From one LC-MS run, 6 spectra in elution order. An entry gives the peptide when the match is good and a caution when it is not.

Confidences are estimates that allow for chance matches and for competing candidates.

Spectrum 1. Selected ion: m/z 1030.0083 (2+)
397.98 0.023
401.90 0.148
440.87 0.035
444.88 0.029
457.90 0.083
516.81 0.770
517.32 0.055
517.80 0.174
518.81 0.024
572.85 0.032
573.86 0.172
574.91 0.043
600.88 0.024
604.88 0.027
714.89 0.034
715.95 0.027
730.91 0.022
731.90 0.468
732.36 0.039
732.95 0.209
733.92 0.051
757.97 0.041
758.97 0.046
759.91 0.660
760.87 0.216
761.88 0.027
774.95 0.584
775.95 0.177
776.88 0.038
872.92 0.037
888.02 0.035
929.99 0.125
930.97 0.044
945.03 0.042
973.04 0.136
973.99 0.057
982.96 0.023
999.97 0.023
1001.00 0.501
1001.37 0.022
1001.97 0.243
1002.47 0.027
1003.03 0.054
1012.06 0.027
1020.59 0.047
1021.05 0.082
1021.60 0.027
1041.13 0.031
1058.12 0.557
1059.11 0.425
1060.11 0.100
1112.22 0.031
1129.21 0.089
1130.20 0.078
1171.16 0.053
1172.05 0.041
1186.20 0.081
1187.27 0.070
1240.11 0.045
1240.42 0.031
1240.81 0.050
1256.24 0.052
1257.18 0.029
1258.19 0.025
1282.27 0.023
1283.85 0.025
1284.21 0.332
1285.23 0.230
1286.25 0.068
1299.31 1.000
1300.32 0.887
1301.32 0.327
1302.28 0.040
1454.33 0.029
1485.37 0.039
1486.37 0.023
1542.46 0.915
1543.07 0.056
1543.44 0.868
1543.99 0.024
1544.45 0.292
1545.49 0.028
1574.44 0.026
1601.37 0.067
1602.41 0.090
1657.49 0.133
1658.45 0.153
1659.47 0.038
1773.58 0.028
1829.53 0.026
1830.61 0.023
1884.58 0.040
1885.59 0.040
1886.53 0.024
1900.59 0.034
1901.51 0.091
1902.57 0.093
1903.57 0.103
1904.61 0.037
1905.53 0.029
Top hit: (+229.16)-GDDGWP(+15.99)GAP(+15.99)GLP(+15.99)GFP(+15.99)GLR (prob. 75%)
Peak assignments: 401.90 -> b2 | 440.87 -> y4-17 | 457.90 -> y4 | 516.81 -> b3 | 573.86 -> b4 | 574.91 -> b4 13C | 604.88 -> y5 | 731.90 -> a5 | 757.97 -> y7-17 | 759.91 -> b5 | 760.87 -> b5 13C | 774.95 -> y7 | 775.95 -> y7 13C | 872.92 -> b6 | 888.02 -> y8 | 929.99 -> b7 | 930.97 -> b7 13C | 945.03 -> y9 | 973.04 -> a8 | 982.96 -> b8-18 | 1001.00 -> b8 | 1020.59 -> parent-18^2 | 1041.13 -> y10-17 | 1058.12 -> y10 | 1059.11 -> y10 13C | 1112.22 -> y11-17 | 1129.21 -> y11 | 1130.20 -> y11 13C | 1171.16 -> b10 | 1172.05 -> b10 13C | 1186.20 -> y12 | 1187.27 -> y12 13C | 1256.24 -> a11 | 1282.27 -> y13-17 | 1284.21 -> b11 | 1285.23 -> b11 13C | 1299.31 -> y13 | 1300.32 -> y13 13C | 1454.33 -> b13 | 1485.37 -> y14 | 1486.37 -> y14 13C | 1542.46 -> y15 | 1601.37 -> b14 | 1657.49 -> y16 | 1658.45 -> y16 13C | 1884.58 -> b17 | 1885.59 -> b17 13C

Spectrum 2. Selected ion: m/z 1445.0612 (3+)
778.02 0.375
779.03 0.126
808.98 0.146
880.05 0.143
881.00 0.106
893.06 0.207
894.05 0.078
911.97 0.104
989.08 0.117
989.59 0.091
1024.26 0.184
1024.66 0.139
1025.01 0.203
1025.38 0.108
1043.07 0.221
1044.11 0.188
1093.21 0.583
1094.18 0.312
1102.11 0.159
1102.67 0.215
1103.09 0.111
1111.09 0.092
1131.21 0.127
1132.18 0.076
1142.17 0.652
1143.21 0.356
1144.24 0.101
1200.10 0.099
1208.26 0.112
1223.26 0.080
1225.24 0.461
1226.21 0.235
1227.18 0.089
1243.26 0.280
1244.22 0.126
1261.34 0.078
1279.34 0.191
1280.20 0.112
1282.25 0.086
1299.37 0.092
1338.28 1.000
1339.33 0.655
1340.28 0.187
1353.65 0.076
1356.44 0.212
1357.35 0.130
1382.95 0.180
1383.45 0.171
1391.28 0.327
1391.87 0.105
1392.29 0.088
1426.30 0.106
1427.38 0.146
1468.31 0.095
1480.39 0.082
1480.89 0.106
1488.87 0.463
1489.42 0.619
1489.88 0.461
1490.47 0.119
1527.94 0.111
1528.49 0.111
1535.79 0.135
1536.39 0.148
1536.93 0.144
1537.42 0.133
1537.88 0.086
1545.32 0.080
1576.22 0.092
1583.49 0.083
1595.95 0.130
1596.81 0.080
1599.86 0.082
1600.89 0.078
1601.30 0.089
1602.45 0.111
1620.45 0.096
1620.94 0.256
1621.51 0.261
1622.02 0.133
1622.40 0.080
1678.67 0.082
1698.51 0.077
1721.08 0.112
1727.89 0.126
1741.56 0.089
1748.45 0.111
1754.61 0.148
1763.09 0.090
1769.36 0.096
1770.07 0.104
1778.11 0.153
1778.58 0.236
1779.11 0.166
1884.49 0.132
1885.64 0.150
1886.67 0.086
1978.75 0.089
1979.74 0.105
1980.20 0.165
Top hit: (+229.16)-SVYTEAYVTIPVGC(+57.02)TC(+57.02)VPEPEK(+229.16)DADSIN(+0.98)SSIDK(+229.16) (prob. 95%)
Precursor error: -0.5 ppm; Source protein: Interleukin-17D (IL17D, Q8TAD2); Protein positions: 154-186
Peak assignments: 778.02 -> y5 | 779.03 -> y5 13C | 808.98 -> b5 | 880.05 -> b6 | 893.06 -> y6 | 894.05 -> y6 13C | 1043.07 -> b7 | 1093.21 -> y8 | 1094.18 -> y8 13C | 1142.17 -> b8 | 1143.21 -> b8 13C | 1208.26 -> y9 | 1225.24 -> b9-18 | 1226.21 -> b9-18 13C | 1243.26 -> b9 | 1244.22 -> b9 13C | 1261.34 -> y10-18 | 1279.34 -> y10 | 1280.20 -> y10 13C | 1282.25 -> y19^2 or b21-18^2 | 1338.28 -> b10-18 | 1339.33 -> b10-18 13C | 1356.44 -> b10 | 1357.35 -> b10 13C | 1391.28 -> y21^2 | 1489.42 -> y23^2 | 1545.32 -> y24^2 | 1595.95 -> y25^2 | 1620.45 -> b25^2 | 1778.11 -> b28^2

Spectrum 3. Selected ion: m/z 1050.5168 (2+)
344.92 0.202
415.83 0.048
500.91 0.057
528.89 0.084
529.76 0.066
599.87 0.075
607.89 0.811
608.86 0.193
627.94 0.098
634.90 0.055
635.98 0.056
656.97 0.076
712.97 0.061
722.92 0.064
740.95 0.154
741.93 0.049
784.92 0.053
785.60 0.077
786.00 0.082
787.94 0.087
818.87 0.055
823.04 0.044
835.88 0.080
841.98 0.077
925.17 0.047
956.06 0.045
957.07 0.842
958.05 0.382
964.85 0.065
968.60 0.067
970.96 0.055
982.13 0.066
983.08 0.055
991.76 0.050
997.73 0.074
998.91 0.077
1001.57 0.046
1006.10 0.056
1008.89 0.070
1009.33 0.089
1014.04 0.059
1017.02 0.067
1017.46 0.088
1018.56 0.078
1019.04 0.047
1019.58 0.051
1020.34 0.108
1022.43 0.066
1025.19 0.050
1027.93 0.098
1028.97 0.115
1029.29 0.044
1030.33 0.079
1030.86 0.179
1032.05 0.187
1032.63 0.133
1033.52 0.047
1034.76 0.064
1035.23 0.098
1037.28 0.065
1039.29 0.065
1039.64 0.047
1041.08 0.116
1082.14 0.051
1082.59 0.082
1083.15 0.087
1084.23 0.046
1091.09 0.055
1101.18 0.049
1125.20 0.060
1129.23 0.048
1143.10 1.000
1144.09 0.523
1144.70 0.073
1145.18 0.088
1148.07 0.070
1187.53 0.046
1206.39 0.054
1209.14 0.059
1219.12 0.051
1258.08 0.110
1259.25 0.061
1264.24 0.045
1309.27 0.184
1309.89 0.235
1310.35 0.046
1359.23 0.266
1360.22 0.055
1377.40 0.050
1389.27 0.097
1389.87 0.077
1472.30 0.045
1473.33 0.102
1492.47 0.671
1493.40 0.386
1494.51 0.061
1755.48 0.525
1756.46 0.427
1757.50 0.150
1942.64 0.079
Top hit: (+229.16)-DPWLTDGSYLDGTGFAR (prob. 99%)
Precursor error: +1.3 ppm; Source protein: Laminin subunit alpha-5 (LAMA5, O15230); Protein positions: 2937-2953
Peak assignments: 344.92 -> b1 | 599.87 -> a3 | 607.89 -> y6 | 608.86 -> y6 13C | 627.94 -> b3 | 712.97 -> a4 | 740.95 -> b4 | 741.93 -> b4 13C | 841.98 -> b5 | 957.07 -> b6 | 958.05 -> b6 13C | 982.13 -> y9-17 | 1014.04 -> b7 | 1041.08 -> parent-18^2 | 1083.15 -> b8-18 | 1084.23 -> b8-18 13C | 1101.18 -> b8 | 1125.20 -> y11-18 | 1143.10 -> y11 | 1144.09 -> y11 13C | 1258.08 -> y12 | 1259.25 -> y12 13C | 1264.24 -> b9 | 1359.23 -> y13 | 1360.22 -> y13 13C | 1377.40 -> b10 | 1472.30 -> y14 | 1492.47 -> b11 | 1493.40 -> b11 13C | 1755.48 -> y16 | 1756.46 -> y16 13C

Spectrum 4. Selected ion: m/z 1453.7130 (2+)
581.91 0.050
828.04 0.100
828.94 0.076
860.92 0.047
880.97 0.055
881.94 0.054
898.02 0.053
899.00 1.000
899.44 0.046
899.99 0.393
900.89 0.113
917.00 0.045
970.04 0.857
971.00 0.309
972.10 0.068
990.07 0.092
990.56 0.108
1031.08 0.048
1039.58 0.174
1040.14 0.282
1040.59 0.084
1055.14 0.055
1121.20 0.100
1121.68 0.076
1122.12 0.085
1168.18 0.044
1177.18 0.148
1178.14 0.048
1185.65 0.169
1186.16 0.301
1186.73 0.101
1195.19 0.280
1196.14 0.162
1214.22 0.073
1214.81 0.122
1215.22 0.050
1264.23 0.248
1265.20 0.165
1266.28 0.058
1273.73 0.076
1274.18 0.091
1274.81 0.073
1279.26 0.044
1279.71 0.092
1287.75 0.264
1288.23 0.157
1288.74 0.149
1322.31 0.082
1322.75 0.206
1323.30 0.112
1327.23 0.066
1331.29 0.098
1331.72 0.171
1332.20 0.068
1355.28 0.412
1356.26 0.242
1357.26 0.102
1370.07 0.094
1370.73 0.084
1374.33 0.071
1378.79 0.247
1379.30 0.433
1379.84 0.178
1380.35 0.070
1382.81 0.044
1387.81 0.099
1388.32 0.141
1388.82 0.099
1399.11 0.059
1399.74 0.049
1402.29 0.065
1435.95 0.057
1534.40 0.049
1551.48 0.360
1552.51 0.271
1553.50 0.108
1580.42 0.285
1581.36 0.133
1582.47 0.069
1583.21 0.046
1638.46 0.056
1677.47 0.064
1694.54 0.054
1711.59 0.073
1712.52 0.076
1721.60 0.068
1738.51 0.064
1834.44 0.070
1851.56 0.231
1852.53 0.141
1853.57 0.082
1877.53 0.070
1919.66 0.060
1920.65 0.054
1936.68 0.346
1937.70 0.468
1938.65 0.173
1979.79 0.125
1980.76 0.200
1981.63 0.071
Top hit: (+229.16)-HSQTTDAPQC(+57.02)PQGTLQVYEGFSLL (prob. 99%)
Precursor error: -0.2 ppm; Source protein: Collagen alpha-5(IV) chain (COL4A5, P29400); Protein positions: 1467-1490
Peak assignments: 581.91 -> b3 | 828.04 -> y7 | 899.00 -> b6 | 970.04 -> b7 | 971.00 -> b7 13C | 1055.14 -> y9 | 1121.20 -> b18^2 | 1168.18 -> y10 | 1186.16 -> b19^2 | 1195.19 -> b9 | 1196.14 -> b9 13C | 1327.23 -> a10 | 1331.29 -> b22^2 | 1355.28 -> b10 | 1356.26 -> b10 13C | 1534.40 -> y14-17 | 1551.48 -> y14 | 1552.51 -> y14 13C | 1580.42 -> b12 | 1581.36 -> b12 13C | 1694.54 -> y15-17 | 1711.59 -> y15 | 1712.52 -> y15 13C | 1721.60 -> b14-17 | 1738.51 -> b14 | 1851.56 -> b15 | 1852.53 -> b15 13C | 1919.66 -> y17-17 | 1920.65 -> y17-17 13C | 1936.68 -> y17 | 1937.70 -> y17 13C | 1979.79 -> b16

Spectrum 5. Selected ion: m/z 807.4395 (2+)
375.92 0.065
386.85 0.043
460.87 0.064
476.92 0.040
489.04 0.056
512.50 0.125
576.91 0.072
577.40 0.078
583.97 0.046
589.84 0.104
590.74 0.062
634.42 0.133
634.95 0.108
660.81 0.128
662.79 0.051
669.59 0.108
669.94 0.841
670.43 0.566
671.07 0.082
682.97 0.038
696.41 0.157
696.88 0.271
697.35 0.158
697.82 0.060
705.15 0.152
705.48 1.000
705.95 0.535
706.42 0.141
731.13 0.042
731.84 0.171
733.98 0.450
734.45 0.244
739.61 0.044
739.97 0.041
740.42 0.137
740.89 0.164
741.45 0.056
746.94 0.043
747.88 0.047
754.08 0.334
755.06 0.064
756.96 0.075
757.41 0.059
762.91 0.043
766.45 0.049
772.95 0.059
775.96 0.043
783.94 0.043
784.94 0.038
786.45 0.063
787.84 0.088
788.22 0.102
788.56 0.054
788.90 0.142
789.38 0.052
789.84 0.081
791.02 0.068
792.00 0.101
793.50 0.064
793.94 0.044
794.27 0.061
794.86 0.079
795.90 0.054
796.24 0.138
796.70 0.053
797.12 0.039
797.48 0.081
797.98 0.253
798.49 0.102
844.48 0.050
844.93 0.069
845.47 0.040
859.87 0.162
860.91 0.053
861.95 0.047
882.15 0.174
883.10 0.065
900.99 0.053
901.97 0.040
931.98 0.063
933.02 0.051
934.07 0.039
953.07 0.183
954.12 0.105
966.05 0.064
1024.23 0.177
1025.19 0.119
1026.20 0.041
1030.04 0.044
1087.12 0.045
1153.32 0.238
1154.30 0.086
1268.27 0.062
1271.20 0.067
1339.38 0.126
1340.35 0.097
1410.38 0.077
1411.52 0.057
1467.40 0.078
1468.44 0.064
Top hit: (+229.16)-ILQAVQAAEDAAGQ (prob. 85%)
Precursor error: +1.3 ppm; Source protein: Laminin subunit alpha-5 (LAMA5, O15230); Protein positions: 2528-2541
Peak assignments: 460.87 -> y5 | 583.97 -> b3 | 589.84 -> y6 | 660.81 -> y7 | 731.84 -> y8 | 754.08 -> b5 | 755.06 -> b5 13C | 797.98 -> parent-18^2 | 882.15 -> b6 | 883.10 -> b6 13C | 1024.23 -> b8 | 1025.19 -> b8 13C | 1030.04 -> y11 | 1153.32 -> b9 | 1154.30 -> b9 13C | 1268.27 -> b10 | 1271.20 -> y13 | 1339.38 -> b11 | 1340.35 -> b11 13C | 1410.38 -> b12 | 1411.52 -> b12 13C | 1467.40 -> b13 | 1468.44 -> b13 13C

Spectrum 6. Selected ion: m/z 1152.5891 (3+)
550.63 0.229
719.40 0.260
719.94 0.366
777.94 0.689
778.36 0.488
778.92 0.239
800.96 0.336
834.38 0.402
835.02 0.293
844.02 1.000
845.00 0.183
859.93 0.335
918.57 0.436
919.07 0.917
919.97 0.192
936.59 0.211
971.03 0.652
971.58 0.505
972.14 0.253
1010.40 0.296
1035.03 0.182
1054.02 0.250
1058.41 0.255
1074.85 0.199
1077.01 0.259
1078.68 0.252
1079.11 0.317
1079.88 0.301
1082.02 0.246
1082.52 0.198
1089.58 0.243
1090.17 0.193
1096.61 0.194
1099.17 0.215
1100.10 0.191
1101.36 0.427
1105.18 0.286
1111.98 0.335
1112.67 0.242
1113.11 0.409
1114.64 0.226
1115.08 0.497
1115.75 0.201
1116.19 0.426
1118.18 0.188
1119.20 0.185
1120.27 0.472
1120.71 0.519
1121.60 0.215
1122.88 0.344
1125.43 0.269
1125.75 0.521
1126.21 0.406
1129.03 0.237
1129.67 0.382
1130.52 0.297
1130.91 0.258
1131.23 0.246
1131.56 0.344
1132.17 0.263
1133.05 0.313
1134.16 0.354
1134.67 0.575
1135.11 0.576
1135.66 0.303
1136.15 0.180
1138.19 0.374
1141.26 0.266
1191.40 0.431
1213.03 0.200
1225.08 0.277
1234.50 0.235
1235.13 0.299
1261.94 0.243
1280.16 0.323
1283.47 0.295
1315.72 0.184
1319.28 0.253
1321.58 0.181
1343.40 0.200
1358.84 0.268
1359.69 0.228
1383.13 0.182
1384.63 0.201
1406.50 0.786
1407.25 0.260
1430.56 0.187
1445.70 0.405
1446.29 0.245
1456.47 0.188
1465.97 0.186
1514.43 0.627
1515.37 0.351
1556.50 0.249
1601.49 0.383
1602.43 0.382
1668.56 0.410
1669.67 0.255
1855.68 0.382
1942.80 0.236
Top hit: (+229.16)-AN(+0.98)NNIDALEASIVISVSP(+15.99)SAGSPSAPGSSMPIR (prob. 30%); alternatively (+229.16)-AN(+0.98)NNIDALEASIVISVSPSAGSPSAP(+15.99)GSSMPIR (prob. 15%); alternatively (+229.16)-AN(+0.98)NNIDALEASIVISVSPSAGSP(+15.99)SAPGSSMPIR (prob. 5%)
Same sequence; the site is what is uncertain.
Peak assignments for the first candidate: 800.96 -> y17^2 | 844.02 -> y8 | 845.00 -> y8 13C | 971.58 -> b17^2 | 1099.17 -> y11 | 1261.94 -> b24-18^2 | 1343.40 -> b11 | 1406.50 -> y29^2 | 1456.47 -> b12 | 1514.43 -> y16 | 1515.37 -> y16 13C | 1601.49 -> y17 | 1602.43 -> y17 13C | 1668.56 -> b14 | 1669.67 -> b14 13C

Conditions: Organism: Homo sapiens. Lens capsule and aqueous humor from cataract surgery patients with exfoliation syndrome or exfoliation glaucoma were compared with cataract controls using TMT proteomics. The aim was to define the composition of exfoliation material and find biomarkers. The sample: material: lens capsule; fraction: 23% acetonitrile elution step. Enzyme used for proteolysis: trypsin. Fragmentation was carried out by CID, with Orbitrap Fusion as the instrument. Fragments were measured at unit resolution, so match them within 0.5 m/z.